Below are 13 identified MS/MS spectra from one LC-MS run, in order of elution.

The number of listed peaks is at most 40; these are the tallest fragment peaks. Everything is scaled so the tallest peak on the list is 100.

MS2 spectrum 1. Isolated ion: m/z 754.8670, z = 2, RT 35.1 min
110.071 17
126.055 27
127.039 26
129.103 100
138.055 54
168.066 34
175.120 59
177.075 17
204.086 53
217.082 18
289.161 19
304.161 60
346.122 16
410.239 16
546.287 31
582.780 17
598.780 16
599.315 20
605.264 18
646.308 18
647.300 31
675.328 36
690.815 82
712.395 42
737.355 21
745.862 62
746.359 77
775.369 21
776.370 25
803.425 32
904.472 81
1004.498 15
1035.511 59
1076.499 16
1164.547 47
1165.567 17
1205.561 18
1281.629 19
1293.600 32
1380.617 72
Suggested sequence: KSEEMTKELEER [99%]
Modifications: none; Monoisotopic mass: 1507.7188 Da; Precursor mass error: +0.4 ppm; Bond coverage: 10 of 11; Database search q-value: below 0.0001; Protein: Stathmin (DPMN_091317, A0A9D4KZB6); Location: 169-180
Peak identities: 175.120 y1, 217.082 int(SE), 304.161 y2, 346.122 int(SEE), 546.287 y4, 582.780 y9^2+, 605.264 b5, 647.300 y10^2+, 675.328 y5, 690.815 y11^2+, 745.862 precursor-H2O^2+, 746.359 precursor-NH3^2+, 803.425 y6, 904.472 y7, 1035.511 y8, 1164.547 y9, 1205.561 b10, 1293.600 y10, 1380.617 y11

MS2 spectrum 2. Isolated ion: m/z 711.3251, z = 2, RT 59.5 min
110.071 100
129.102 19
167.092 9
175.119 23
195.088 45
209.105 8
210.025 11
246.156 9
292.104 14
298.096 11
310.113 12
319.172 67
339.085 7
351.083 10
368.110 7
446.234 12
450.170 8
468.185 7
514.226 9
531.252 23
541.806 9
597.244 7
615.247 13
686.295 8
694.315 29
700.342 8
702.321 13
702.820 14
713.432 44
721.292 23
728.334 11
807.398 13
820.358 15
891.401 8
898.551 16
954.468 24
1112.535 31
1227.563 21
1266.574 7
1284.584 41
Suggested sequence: HGDGTFIYPDGSR [99%]
Modifications: none; Monoisotopic mass: 1420.6371 Da; Precursor mass error: -1.1 ppm; Bond coverage: 9 of 12; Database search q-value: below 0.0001; Protein: Radial spoke head 1 homolog (DPMN_074130, A0A9D3YIL7); Location: 77-89
Peak identities: 110.071 imm. H, 167.092 a2, 175.119 y1, 195.088 b2, 292.104 b3-H2O, 310.113 b3, 319.172 y3, 450.170 b5-H2O, 468.185 b5, 514.226 y5-NH3, 531.252 y5, 597.244 b6-H2O, 615.247 b6, 694.315 y6, 700.342 a7, 702.321 precursor-H2O^2+, 702.820 precursor-H2O^2+ isotope, 728.334 b7, 807.398 y7, 891.401 b8, 954.468 y8, 1112.535 y10, 1227.563 y11, 1266.574 y12-H2O, 1284.584 y12

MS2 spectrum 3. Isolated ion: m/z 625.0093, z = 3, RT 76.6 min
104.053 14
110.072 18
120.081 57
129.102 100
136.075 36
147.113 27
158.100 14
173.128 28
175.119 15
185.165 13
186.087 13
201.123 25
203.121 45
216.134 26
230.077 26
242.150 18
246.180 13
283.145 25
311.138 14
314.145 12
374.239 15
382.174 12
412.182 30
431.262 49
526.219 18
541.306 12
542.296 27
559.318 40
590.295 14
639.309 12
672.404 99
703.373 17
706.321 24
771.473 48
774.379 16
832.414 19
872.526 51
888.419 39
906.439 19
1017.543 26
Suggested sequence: FSKPGAADNLTVLQGQVK [99%]
Modifications: none; Monoisotopic mass: 1872.0105 Da; Precursor mass error: -2.4 ppm; Bond coverage: 10 of 17; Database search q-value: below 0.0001; Protein: Vesicle-associated membrane protein 7 (DPMN_024745, A0A9D4RB70); Location: 121-138
Peak identities: 120.081 imm. F, 129.102 y1-H2O, 147.113 y1, 173.128 int(TV-CO), 186.087 int(QG), 201.123 int(TV), 216.134 y4^2+, 230.077 int(DN), 242.150 int(LQ), 246.180 y2, 314.145 int(QGQ), 374.239 y3, 412.182 int(PGAAD), 431.262 y4, 542.296 y5-NH3, 559.318 y5, 672.404 y6, 771.473 y7, 774.379 b8, 872.526 y8, 888.419 b9

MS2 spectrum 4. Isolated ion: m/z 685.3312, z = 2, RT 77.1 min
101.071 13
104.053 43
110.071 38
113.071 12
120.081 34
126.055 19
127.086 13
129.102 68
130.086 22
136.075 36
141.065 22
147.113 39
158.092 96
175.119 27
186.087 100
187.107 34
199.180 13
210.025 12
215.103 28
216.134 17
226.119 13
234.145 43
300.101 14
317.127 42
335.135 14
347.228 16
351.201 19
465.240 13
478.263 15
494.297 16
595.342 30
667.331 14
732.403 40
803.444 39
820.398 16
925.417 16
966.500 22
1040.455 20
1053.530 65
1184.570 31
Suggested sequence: NAMSYAHTFLSK [99%]
Modifications: none; Monoisotopic mass: 1368.6496 Da; Precursor mass error: -1.3 ppm; Bond coverage: 10 of 11; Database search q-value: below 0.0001; Protein: Actin-modulator (DPMN_118095, A0A9D4JQT0); Location: 329-340
Peak identities: 104.053 imm. M, 110.071 imm. H, 120.081 imm. F, 129.102 y1-H2O, 130.086 y1-NH3, 136.075 imm. Y, 147.113 y1, 158.092 a2, 186.087 b2, 216.134 y2-H2O, 234.145 y2, 300.101 b3-NH3, 317.127 b3, 347.228 y3, 494.297 y4, 595.342 y5, 732.403 y6, 803.444 y7, 966.500 y8, 1053.530 y9, 1184.570 y10

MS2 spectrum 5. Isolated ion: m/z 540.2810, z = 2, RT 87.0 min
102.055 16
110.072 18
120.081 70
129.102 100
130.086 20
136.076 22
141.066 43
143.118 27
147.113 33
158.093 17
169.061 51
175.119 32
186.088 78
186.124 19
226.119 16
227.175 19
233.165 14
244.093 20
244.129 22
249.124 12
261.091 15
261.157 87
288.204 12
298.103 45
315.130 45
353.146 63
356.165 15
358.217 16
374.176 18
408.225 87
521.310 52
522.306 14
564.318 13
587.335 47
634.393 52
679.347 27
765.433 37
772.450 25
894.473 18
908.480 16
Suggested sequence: ANEMLLFNK [99%]
Modifications: none; Monoisotopic mass: 1078.5481 Da; Precursor mass error: -0.6 ppm; Bond coverage: 7 of 8; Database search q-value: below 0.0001; Protein: ACB domain-containing protein (DPMN_176864, A0A9D4IK08); Location: 290-298
Peak identities: 102.055 imm. E, 120.081 imm. F, 129.102 y1-H2O, 130.086 y1-NH3, 147.113 y1, 158.093 a2, 169.061 b2-NH3, 186.088 b2, 227.175 int(LL), 244.093 int(NE), 244.129 y2-NH3, 261.091 int(EM), 261.157 y2, 298.103 b3-NH3, 315.130 b3, 356.165 int(EML-H2O), 358.217 int(MLL), 374.176 int(EML), 408.225 y3, 521.310 y4, 634.393 y5, 765.433 y6, 894.473 y7

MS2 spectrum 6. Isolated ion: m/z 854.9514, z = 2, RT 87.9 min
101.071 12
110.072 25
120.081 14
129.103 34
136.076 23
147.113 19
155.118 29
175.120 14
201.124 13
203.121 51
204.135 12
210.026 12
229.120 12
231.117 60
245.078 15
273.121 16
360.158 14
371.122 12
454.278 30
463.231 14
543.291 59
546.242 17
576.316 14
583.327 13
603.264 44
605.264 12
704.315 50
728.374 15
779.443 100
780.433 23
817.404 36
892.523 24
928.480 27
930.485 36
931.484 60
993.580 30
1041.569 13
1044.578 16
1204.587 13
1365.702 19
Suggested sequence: VMIDEQTLPVEHLGK [99%]
Modifications: none; Monoisotopic mass: 1707.8866 Da; Precursor mass error: +1.0 ppm; Bond coverage: 9 of 14; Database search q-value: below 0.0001
Peak identities: 101.071 imm. Q, 110.072 imm. H, 129.103 y1-H2O, 147.113 y1, 203.121 a2, 204.135 y2, 231.117 b2, 360.158 int(MID), 454.278 y4, 463.231 int(PVEH), 576.316 int(PVEHL), 583.327 y5, 779.443 y7, 892.523 y8, 993.580 y9, 1365.702 y12

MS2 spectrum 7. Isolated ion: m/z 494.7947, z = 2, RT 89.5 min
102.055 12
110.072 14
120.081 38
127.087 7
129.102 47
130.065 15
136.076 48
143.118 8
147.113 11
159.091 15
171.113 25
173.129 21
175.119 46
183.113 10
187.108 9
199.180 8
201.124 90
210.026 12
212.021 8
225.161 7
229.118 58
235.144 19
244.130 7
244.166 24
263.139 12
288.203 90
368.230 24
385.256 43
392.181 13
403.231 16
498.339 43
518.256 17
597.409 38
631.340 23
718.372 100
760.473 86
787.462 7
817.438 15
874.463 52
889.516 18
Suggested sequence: VEYVIPLR [99%]
Modifications: none; Monoisotopic mass: 987.5753 Da; Precursor mass error: -0.5 ppm; Bond coverage: 7 of 7; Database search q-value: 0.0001; Protein: C-mannosyltransferase DPY19L3 (DPMN_045653, A0A9D4D6Q8); Location: 202-209
Peak identities: 102.055 imm. E, 136.076 imm. Y, 175.119 y1, 201.124 a2, 229.118 b2, 235.144 int(YV-CO), 263.139 int(YV), 288.203 y2, 368.230 y3-NH3, 385.256 y3, 392.181 b3, 498.339 y4, 597.409 y5, 760.473 y6, 889.516 y7

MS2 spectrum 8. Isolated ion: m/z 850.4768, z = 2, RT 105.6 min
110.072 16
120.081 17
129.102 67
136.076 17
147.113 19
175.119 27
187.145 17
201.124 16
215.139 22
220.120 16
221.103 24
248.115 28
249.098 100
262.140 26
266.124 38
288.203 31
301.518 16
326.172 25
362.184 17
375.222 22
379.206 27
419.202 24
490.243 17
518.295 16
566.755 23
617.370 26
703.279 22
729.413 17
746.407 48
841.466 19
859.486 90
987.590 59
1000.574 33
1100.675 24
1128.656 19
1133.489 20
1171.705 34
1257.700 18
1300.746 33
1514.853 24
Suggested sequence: ELTVEKGDILQVLDK [99%]
Modifications: none; Monoisotopic mass: 1698.9404 Da; Precursor mass error: -0.8 ppm; Bond coverage: 8 of 14; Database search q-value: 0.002
Peak identities: 129.102 y1-H2O, 147.113 y1, 215.139 a2, 262.140 y2, 326.172 b3-H2O, 375.222 y3, 379.206 b7^2+, 729.413 y13^2+, 841.466 precursor-H2O^2+, 1000.574 y9, 1128.656 y10, 1257.700 y11
Further peaks fit a co-eluting peptide: QHLGASGPDTADVEALKLEVTELR (3+, m/z 850.45): 175.119 y1, 266.124 b2, 288.203 y2, 518.295 y4, 746.407 y6, 859.486 y7, 1171.705 y10, 1300.746 y11

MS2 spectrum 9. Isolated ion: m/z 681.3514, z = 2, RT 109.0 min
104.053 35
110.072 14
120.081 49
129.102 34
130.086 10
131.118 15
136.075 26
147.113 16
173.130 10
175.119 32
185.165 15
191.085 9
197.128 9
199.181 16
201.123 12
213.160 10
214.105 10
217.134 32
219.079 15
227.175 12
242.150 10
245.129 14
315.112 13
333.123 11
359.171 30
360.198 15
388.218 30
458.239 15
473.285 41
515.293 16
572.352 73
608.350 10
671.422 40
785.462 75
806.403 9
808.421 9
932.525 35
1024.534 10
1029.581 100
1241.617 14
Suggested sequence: MSNPFNVVINAR [99%]
Modifications: none; Monoisotopic mass: 1360.6922 Da; Precursor mass error: -2.9 ppm; Bond coverage: 9 of 11; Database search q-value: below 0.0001; Protein: MAM domain-containing protein (DPMN_011739, A0A9D4N275); Location: 410-421
Peak identities: 104.053 imm. M, 120.081 imm. F, 175.119 y1, 185.165 int(VI-CO), 191.085 a2, 213.160 int(VI), 217.134 int(PF-CO), 219.079 b2, 245.129 int(PF), 315.112 b3-H2O, 333.123 b3, 359.171 int(NPF), 360.198 y3, 458.239 int(PFNV), 473.285 y4, 515.293 y9^2+, 572.352 y5, 671.422 y6, 785.462 y7, 932.525 y8, 1029.581 y9

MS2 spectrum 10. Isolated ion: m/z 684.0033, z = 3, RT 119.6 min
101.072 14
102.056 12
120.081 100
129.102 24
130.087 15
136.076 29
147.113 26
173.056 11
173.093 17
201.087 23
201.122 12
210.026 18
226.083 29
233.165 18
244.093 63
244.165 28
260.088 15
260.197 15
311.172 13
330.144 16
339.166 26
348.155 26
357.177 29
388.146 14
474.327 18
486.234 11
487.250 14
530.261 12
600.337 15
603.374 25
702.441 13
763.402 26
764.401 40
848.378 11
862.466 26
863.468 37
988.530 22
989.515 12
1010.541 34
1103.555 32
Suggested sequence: EAFLSGDQVDGDNVETLIK [99%]
Modifications: none; Monoisotopic mass: 2048.9902 Da; Precursor mass error: -1.1 ppm; Bond coverage: 10 of 18; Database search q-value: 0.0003
Peak identities: 101.072 imm. Q, 102.056 a1, 120.081 imm. F, 129.102 y1-H2O, 130.087 y1-NH3, 147.113 y1, 173.056 int(GD), 173.093 a2, 201.087 b2, 201.122 int(LS), 244.093 int(DQ), 260.088 int(SGD), 260.197 y2, 330.144 b3-H2O, 348.155 b3, 388.146 int(SGDQ), 474.327 y4, 530.261 b5-H2O, 603.374 y5, 702.441 y6, 848.378 b8, 988.530 y9, 1103.555 y10

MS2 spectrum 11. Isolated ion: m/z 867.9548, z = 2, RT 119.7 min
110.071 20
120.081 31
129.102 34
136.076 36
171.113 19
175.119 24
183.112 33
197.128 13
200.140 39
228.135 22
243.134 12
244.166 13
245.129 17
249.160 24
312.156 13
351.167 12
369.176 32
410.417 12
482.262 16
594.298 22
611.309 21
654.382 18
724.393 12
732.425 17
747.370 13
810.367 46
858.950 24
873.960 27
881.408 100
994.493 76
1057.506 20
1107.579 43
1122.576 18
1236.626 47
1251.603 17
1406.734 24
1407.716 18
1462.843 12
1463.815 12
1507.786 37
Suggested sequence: QVTGLELIASENFASR [99%]
Modifications: none; Monoisotopic mass: 1733.8948 Da; Precursor mass error: +0.1 ppm; Bond coverage: 9 of 15; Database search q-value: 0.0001; Protein: Serine hydroxymethyltransferase (DPMN_127942, A0A9D4JZN4); Location: 46-61
Peak identities: 120.081 imm. F, 171.113 int(GL), 175.119 y1, 200.140 a2, 228.135 b2, 243.134 int(LE), 245.129 y2-NH3, 312.156 b3-NH3, 369.176 b4-NH3, 482.262 b5-NH3, 594.298 y5, 611.309 b6-NH3, 724.393 b7-NH3, 810.367 y7, 858.950 precursor-H2O^2+, 881.408 y8, 994.493 y9, 1107.579 y10, 1236.626 y11, 1406.734 y13, 1507.786 y14

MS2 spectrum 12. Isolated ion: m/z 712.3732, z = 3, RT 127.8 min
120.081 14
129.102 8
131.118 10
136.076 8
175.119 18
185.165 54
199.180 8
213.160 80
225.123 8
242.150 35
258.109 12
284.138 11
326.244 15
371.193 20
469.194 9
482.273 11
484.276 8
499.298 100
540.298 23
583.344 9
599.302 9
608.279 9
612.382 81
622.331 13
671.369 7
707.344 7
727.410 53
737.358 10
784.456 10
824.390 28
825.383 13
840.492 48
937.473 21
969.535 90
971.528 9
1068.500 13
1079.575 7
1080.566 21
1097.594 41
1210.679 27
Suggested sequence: SKEVQVIPWMLSDSNFVR [90%]
Modifications: none; Monoisotopic mass: 2134.0881 Da; Precursor mass error: +4.5 ppm; Bond coverage: 7 of 17; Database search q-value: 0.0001; Protein: RRM domain-containing protein (DPMN_023041, A0A9D4LK01); Location: 507-524
Peak identities: 120.081 imm. F, 175.119 y1, 622.331 y5, 671.369 b6, 737.358 y6, 784.456 b7, 824.390 y7, 937.473 y8
Further peaks fit a co-eluting peptide: VLLQELDIPNLR (2+, m/z 711.92): 213.160 b2, 326.244 b3, 499.298 y4, 583.344 b5, 612.382 y5, 727.410 y6, 840.492 y7, 969.535 y8, 1097.594 y9, 1210.679 y10

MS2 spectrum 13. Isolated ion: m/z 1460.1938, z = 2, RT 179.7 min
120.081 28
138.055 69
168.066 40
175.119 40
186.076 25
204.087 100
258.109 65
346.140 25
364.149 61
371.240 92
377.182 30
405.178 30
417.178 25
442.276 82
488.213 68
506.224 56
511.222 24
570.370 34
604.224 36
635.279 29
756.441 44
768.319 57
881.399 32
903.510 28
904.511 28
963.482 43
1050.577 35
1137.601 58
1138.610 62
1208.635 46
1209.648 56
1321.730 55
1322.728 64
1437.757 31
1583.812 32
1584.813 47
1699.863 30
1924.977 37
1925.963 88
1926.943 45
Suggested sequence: AADFTFDLNPEDFDIASFFGEKAPVR [99%]
Modifications: none; Monoisotopic mass: 2918.3763 Da; Precursor mass error: -1.1 ppm; Bond coverage: 17 of 25; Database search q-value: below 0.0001; Protein: Pyruvate carboxyltransferase domain-containing protein (DPMN_042806, A0A9D4CZA3); Location: 337-362
Peak identities: 120.081 imm. F, 175.119 y1, 258.109 b3, 346.140 int(DFT-H2O), 364.149 int(DFT), 371.240 y3, 377.182 a4, 405.178 b4, 442.276 y4, 488.213 b5-H2O, 506.224 b5, 511.222 int(DFTF), 570.370 y5, 604.224 int(PEDFD), 635.279 b6-H2O, 756.441 y7, 768.319 b7, 881.399 b8, 903.510 y8, 904.511 y8 isotope, 1050.577 y9, 1137.601 y10, 1138.610 y10 isotope, 1208.635 y11, 1209.648 y11 isotope, 1321.730 y12, 1322.728 y12 isotope, 1583.812 y14, 1584.813 y14 isotope, 1924.977 y17

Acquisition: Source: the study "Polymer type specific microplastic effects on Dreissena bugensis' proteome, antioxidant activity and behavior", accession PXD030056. The specimen is from Dreissena rostriformis bugensis. Experimental condition: material: digestive gland. Digested with trypsin. Data were collected on Q Exactive HF-X.